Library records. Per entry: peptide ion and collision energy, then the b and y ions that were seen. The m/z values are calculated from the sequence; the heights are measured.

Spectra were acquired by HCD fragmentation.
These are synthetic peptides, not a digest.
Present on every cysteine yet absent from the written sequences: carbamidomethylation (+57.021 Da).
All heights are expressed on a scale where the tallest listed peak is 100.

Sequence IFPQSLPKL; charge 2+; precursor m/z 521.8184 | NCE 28
132.1019;2% (y1)
261.1598;17% (b2)
357.2496;9% (y3)
391.7422;100% (y7^2)
465.2764;9% (y8^2)
470.3337;1% (y4)
557.3657;7% (y5)
685.4243;3% (y6)
782.4771;84% (y7)
929.5455;3% (y8)

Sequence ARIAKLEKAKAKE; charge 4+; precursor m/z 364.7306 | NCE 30
148.0604;35% (y1)
228.1455;63% (b2)
238.1474;5% (y4^2)
273.6659;9% (y5^2)
276.1554;19% (y2)
306.1869;19% (y8^3)
327.2265;29% (b6^2)
327.8783;8% (b9^3)
337.7134;23% (y6^2)
341.2296;63% (b3)
347.1925;29% (y3)
370.5766;8% (b10^3)
391.7478;10% (b7^2)
402.2347;27% (y7^2)
412.2667;100% (b4)
436.9540;27% (b12^3)
455.7953;14% (b8^2)
458.7767;62% (y8^2)
475.2875;21% (y4)
522.8242;15% (y9^2)
540.3616;68% (b5)
546.3246;29% (y5)
555.3613;8% (b10^2)
590.8799;9% (b11^2)
674.4196;34% (y6)
782.4883;14% (b7)
803.4622;14% (y7)

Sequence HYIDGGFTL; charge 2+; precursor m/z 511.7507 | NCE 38
132.1019;74% (y1)
233.1496;57% (y2)
301.1295;100% (b2)
414.2136;23% (b3)
529.2405;20% (b4)
586.2620;15% (b5)
643.2834;78% (b6)
790.3519;21% (b7)

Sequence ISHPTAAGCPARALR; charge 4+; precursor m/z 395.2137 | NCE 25
175.1190;3% (y1)
201.1234;2% (b2)
268.6450;1% (b5^2)
338.1823;3% (b3)
342.2192;9% (y6^2)
414.2242;11% (y12^3)
422.2345;3% (y7^2)
450.7452;23% (y8^2)
459.9105;3% (y13^3)
486.2638;18% (y9^2)
488.9211;26% (y14^3)
521.7823;15% (y10^2)
536.2827;1% (b5)
572.3062;10% (y11^2)
607.3198;3% (b6)
620.8326;100% (y12^2)

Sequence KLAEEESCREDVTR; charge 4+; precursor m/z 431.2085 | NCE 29
175.1190;9% (y1)
242.1863;5% (b2)
259.1401;2% (y6^3)
276.1666;13% (y2)
313.2234;11% (b3)
341.4943;3% (y8^3)
375.2350;12% (y3)
388.2065;11% (y6^2)
442.2660;13% (b4)
468.2218;34% (y7^2)
490.2620;4% (y4)
511.7378;100% (y8^2)
571.3086;15% (b5)
576.2591;34% (y9^2)
619.3046;2% (y5)
640.7804;5% (y10^2)
674.2959;3% (b11^2)
700.3512;3% (b6)

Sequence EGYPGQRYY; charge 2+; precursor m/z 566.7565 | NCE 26
182.0812;14% (y1)
187.0713;11% (b2)
345.1445;2% (y2)
350.1347;10% (b3)
392.1928;98% (y6^2)
473.7245;14% (y7^2)
476.2196;2% (b8^2)
501.2456;5% (y3)
629.3042;3% (y4)
686.3256;20% (y5)
783.3784;100% (y6)
946.4418;2% (y7)

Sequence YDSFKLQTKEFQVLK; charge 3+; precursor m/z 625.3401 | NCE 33
147.1128;79% (y1)
260.1969;65% (y2)
279.0975;100% (b2)
359.2653;23% (y3)
366.1296;24% (b3)
446.2686;6% (y7^2)
487.3239;9% (y4)
496.7924;5% (y8^2)
513.1980;4% (b4)
556.2928;1% (b9^2)
560.8217;4% (y9^2)
617.3637;19% (y10^2)
620.8140;5% (b10^2)
634.3923;25% (y5)
641.2930;4% (b5)
681.4112;38% (y11^2)
694.3483;5% (b11^2)
754.3770;10% (b6)
754.9454;19% (y12^2)
758.3776;6% (b12^2)
763.4349;38% (y6)
798.4614;62% (y13^2)
807.9117;5% (b13^2)
855.9749;55% (y14^2)
864.4538;2% (b14^2)
882.4356;7% (b7)
891.5298;15% (y7)
983.4833;5% (b8)
992.5775;22% (y8)
1111.5782;1% (b9)
1120.6361;17% (y9)
1233.7201;18% (y10)
1240.6208;1% (b10)
1361.8151;2% (y11)

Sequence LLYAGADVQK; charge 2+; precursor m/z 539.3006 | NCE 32
147.1128;5% (y1)
227.1754;83% (b2)
275.1714;19% (y2)
374.2398;17% (y3)
390.2387;15% (b3)
426.2165;8% (y8^2)
461.2758;2% (b4)
489.2667;8% (y4)
560.3038;6% (y5)
617.3253;67% (y6)
688.3624;63% (y7)
851.4258;100% (y8)
964.5098;9% (y9)

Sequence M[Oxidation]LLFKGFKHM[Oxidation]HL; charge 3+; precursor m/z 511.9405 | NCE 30
132.1019;18% (y1)
261.1267;28% (b2)
269.1608;25% (y2)
277.1312;8% (y4^2)
374.2108;21% (b3)
414.7129;2% (y6^2)
416.1962;10% (y3)
443.2236;12% (y7^2)
491.2831;47% (b8^2)
507.2711;22% (y8^2)
553.2551;23% (y4)
580.8053;60% (y9^2)
633.3303;10% (b10^2)
637.3474;100% (y10^2)
681.3501;5% (y5)
693.8894;23% (y11^2)
701.8597;9% (b11^2)
828.4185;5% (y6)
853.4641;3% (b7)
885.4399;16% (y7)
1013.5349;4% (y8)